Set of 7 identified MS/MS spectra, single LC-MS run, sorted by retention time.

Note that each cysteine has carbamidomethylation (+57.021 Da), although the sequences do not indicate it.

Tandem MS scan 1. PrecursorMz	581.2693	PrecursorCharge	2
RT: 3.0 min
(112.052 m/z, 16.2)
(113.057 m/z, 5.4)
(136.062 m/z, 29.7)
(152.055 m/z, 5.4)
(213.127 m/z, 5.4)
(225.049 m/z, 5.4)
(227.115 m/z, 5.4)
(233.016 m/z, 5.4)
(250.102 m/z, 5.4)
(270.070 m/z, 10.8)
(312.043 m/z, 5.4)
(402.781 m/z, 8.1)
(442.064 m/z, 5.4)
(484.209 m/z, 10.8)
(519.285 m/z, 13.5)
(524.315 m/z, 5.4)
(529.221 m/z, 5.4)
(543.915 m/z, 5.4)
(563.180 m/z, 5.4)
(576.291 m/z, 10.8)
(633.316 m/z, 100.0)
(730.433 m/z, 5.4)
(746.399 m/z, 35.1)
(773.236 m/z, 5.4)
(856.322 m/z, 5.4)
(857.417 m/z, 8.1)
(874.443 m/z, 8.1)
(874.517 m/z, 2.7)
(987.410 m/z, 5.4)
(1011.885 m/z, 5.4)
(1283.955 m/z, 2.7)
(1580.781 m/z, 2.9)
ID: DGDQLGGCAIR
Certainty: secure
Explained peaks:
b3-18	270.070
b5	529.221
y5	576.291
y6	633.316
y7	746.399
b9-18	856.322
y8-17	857.417
y8	874.443
b10	987.410

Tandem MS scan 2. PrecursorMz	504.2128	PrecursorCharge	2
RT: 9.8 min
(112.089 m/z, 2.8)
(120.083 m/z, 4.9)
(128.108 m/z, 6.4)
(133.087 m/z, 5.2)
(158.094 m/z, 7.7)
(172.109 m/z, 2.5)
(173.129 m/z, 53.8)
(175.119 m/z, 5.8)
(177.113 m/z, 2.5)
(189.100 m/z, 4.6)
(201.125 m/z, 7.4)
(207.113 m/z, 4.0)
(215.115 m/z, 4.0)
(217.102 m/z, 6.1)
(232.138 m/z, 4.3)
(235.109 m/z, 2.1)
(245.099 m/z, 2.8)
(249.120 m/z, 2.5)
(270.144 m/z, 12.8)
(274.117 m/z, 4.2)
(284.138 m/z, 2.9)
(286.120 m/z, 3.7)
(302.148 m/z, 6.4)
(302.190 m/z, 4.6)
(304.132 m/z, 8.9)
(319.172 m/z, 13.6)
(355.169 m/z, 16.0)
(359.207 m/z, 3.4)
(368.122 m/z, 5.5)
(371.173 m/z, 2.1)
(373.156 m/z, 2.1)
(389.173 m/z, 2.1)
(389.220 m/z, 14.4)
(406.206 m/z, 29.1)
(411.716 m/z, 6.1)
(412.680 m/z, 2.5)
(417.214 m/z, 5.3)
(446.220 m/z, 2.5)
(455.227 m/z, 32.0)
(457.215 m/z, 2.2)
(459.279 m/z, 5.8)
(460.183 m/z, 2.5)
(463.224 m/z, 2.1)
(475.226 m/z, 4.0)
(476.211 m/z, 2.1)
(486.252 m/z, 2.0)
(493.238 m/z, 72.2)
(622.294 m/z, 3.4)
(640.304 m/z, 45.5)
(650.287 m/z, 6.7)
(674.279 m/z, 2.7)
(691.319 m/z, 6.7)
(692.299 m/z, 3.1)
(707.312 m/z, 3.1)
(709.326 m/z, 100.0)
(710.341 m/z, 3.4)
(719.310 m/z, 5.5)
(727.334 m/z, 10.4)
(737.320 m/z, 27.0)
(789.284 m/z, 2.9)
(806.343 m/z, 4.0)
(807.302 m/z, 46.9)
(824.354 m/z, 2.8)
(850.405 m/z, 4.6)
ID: SIS[+79.9663]FSSSGR
Certainty: secure
Explained peaks:
imm. F	120.083
y1-17	158.094
a2	173.129
y1	175.119
b2	201.125
internal FS-28	207.113
y2-17	215.115
y2	232.138
internal FS	235.109
b3-98	270.144
y3-17	302.148
y3	319.172
y7-98^2+	355.169
b3	368.122
y4-17	389.173
y4	406.206
y8-98^2+	411.716
b4-98	417.214
precursor-98^2+	455.227
y5-18	475.226
y5-17	476.211
y5	493.238
y6-18	622.294
y6	640.304
y7-98	709.326
y7-18	789.284
y7	807.302

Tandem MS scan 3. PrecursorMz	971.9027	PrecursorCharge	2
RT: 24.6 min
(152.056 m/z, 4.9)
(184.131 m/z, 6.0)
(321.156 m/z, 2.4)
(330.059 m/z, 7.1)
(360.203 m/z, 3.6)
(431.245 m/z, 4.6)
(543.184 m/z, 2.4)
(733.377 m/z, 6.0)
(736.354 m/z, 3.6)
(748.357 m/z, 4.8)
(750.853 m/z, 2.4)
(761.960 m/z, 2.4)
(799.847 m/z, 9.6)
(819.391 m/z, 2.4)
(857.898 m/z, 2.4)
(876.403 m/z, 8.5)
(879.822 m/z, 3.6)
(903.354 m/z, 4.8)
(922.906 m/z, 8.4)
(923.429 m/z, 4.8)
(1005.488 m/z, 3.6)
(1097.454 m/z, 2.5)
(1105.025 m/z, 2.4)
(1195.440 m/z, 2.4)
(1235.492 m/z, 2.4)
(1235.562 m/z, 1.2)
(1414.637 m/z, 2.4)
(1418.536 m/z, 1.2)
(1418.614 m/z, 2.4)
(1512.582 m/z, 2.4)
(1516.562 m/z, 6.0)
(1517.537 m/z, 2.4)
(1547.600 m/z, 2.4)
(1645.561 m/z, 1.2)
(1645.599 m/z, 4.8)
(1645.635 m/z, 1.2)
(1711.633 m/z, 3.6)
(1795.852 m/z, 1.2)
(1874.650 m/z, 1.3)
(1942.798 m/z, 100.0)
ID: ALLEGGS[+79.9663]DDEGASTEAQGR
Certainty: probable
Explained peaks:
y3	360.203
y7	748.357
y8	819.391
y9	876.403
precursor-98^2+	922.906
b12-98	1097.454
b12	1195.440
y12	1235.492
b15	1512.582
y15	1516.562
y16-98	1547.600
y16	1645.599
precursor	1942.798

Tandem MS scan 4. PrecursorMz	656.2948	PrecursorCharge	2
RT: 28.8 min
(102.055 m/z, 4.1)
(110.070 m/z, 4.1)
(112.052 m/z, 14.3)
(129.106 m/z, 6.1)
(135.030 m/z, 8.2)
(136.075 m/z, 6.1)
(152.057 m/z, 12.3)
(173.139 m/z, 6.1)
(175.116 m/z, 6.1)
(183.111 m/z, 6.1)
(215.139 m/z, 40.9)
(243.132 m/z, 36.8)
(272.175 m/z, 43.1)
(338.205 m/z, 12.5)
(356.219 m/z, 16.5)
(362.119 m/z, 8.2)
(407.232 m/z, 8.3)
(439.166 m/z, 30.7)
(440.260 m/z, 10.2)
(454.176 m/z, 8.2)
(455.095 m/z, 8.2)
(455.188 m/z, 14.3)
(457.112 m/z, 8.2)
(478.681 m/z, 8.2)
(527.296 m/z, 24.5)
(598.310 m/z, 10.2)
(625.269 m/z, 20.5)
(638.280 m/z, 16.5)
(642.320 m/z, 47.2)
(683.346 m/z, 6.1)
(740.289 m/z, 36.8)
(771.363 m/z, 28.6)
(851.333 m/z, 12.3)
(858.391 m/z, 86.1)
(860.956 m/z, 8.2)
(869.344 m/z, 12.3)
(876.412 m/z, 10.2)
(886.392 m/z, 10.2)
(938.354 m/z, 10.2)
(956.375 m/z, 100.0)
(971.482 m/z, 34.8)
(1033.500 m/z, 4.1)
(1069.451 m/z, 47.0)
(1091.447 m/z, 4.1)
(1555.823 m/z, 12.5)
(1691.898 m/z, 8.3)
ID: ELISEDSVS[+79.9663]PR
Certainty: secure
Explained peaks:
a1	102.055
y1	175.116
a2	215.139
b2	243.132
y2	272.175
b3-18	338.205
b3	356.219
y3	439.166
y4-98	440.260
y8^2+	478.681
y5-98	527.296
y5	625.269
y6-98	642.320
y6	740.289
y7-98	771.363
y7-18	851.333
y8-98	858.391
y7	869.344
y8-18	938.354
y8	956.375
y9-98	971.482
y9	1069.451

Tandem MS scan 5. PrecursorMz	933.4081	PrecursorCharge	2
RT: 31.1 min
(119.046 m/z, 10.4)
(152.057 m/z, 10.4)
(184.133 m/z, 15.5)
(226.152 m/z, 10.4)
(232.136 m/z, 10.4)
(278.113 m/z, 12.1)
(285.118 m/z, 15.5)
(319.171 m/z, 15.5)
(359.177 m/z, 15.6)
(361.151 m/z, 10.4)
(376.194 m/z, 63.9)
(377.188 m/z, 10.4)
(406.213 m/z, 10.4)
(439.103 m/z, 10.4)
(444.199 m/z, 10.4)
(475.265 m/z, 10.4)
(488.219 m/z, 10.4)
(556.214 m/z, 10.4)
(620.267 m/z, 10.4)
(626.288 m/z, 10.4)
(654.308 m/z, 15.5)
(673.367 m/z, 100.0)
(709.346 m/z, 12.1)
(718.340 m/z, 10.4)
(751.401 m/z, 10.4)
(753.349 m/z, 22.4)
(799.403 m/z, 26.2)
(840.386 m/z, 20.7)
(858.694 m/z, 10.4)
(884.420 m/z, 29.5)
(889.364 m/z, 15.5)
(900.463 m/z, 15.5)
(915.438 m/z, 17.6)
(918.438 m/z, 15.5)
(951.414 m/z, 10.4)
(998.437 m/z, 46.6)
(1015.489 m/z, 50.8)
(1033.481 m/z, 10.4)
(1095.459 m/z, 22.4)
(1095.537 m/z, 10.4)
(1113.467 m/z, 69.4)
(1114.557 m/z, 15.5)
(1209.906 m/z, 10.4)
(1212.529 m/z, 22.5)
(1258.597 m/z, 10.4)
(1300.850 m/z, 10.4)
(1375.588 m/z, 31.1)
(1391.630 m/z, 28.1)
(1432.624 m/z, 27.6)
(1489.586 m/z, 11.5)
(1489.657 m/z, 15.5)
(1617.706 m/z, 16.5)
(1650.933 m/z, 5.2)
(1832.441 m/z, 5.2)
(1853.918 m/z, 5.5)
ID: FTQGGYVDTGS[+79.9663]PTVGSGR
Certainty: secure
Explained peaks:
y2	232.136
internal GGY	278.113
y3	319.171
b3-18	359.177
y4	376.194
b3	377.188
y5	475.265
y7	673.367
b7	753.349
y9-98	799.403
precursor-98^2+	884.420
y10-98	900.463
b9-18	951.414
y10	998.437
y11-98	1015.489
b11-98	1095.459
y11	1113.467
y12-98	1114.557
y12	1212.529
y13	1375.588
y15-98	1391.630
y14	1432.624
y15	1489.657
y16	1617.706

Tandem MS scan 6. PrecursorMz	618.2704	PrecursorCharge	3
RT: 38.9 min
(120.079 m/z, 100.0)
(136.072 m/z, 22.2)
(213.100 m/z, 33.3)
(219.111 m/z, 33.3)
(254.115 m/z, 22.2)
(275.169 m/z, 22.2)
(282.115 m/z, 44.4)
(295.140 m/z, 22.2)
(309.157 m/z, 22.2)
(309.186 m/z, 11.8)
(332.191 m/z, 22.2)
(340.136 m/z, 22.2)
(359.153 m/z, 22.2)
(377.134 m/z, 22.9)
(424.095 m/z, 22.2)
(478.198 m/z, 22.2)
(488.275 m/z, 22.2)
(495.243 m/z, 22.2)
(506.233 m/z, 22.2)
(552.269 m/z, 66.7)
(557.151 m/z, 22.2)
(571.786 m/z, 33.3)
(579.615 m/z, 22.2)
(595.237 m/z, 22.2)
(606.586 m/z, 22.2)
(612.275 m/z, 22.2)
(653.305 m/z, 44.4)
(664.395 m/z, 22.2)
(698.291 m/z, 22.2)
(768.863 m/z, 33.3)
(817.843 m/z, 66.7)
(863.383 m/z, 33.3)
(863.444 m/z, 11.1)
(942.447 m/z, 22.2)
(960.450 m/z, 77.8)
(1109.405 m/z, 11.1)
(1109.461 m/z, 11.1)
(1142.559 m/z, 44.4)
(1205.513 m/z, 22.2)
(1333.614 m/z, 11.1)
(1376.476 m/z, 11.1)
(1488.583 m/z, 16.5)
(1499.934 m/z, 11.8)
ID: FASGSYLS[+79.9663]PSSHGYGQK
Certainty: probable
Explained peaks:
imm. F	120.079
imm. Y	136.072
b2	219.111
y2	275.169
y3	332.191
y5	552.269
y11-98^2+	571.786
y12-98^2+	653.305
y15-98^2+	768.863
y15^2+	817.843
y8	863.383
y9-18	942.447
y9	960.450
y11-98	1142.559

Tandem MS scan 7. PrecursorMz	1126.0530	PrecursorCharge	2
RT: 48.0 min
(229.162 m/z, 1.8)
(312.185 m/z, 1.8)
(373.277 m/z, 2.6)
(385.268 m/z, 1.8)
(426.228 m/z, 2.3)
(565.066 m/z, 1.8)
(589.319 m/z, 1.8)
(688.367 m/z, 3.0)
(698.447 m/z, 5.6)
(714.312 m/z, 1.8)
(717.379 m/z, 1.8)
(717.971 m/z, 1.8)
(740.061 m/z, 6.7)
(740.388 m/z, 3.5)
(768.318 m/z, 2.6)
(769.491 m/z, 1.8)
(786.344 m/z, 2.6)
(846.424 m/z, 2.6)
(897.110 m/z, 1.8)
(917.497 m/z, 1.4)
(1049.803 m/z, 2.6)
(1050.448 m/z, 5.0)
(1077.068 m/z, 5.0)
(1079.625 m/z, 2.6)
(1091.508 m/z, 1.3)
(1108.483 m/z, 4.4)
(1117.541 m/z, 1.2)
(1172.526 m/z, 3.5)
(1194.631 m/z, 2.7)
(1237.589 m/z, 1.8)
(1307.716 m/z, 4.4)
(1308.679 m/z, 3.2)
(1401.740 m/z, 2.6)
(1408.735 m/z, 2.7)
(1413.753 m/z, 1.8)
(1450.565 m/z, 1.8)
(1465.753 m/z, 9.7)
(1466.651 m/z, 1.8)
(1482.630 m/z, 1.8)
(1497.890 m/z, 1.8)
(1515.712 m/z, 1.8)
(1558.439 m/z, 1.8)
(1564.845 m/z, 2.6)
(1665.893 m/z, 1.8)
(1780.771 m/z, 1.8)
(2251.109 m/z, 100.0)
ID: ALAYS[+79.9663]TVGTLDYM[+15.9949]APEVLLK
Certainty: probable
Next best: ALAY[+79.9663]STVGTLDYM[+15.9949]APEVLLK (outside chance); ALAYST[+79.9663]VGTLDYM[+15.9949]APEVLLK (outside chance)
Too few site-determining ions to place the modification firmly.
Explained peaks for the leading candidate:
y3	373.277
b7-98	688.367
y6	698.447
b7-18	768.318
y7	769.491
b7	786.344
b9-98	846.424
precursor-98^2+	1077.068
precursor-17^2+	1117.541
b11	1172.526
b12-98	1237.589
y11	1307.716
y12	1408.735
y13	1465.753
b13	1482.630
y14	1564.845
y15	1665.893
precursor	2251.109

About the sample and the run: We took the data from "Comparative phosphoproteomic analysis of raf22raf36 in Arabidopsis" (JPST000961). Sampled organism(s): Arabidopsis thaliana. The digesting enzyme was trypsin. What were the spectra measured on? TripleTOF 5600.